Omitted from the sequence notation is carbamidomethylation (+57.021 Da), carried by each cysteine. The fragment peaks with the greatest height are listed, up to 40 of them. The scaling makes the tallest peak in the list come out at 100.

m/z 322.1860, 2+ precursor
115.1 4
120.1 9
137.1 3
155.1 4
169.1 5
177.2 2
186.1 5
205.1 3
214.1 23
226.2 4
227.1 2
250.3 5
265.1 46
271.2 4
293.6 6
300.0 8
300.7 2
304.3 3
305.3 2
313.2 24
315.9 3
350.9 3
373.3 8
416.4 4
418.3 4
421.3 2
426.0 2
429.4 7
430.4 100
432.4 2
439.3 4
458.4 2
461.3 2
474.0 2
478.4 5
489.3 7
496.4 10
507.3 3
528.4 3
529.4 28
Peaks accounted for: 155.1 y1, 226.2 y2, 373.3 y3, 430.4 y4, 529.4 y5, 265.1 y5 2+, 115.1 b2, 214.1 b3, 271.2 b4, 418.3 b5, 489.3 b6, 461.3 a6, 313.2 prec-H2O 2+, 120.1 imm F
ID: GGVGFAK[Label:13C(6)15N(2)] [firm, 99%]
Modifications: a heavy SILAC label on K7
Molecular formula: C23[13C]6H46N6[15N]2O8
Theoretical neutral mass: 642.3581 Da
Precursor error: -1.0 ppm
Bond coverage: 5 of 6
Taxon: Staphylococcus aureus
Measured neutral mass: 642.357 Da
Residues whose order the peaks leave open: none

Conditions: The sample originates from Staphylococcus aureus subsp. aureus str. Newman. Digested with trypsin. The experiment used CID for fragmentation. Expect fragment mass errors of up to 0.5 m/z.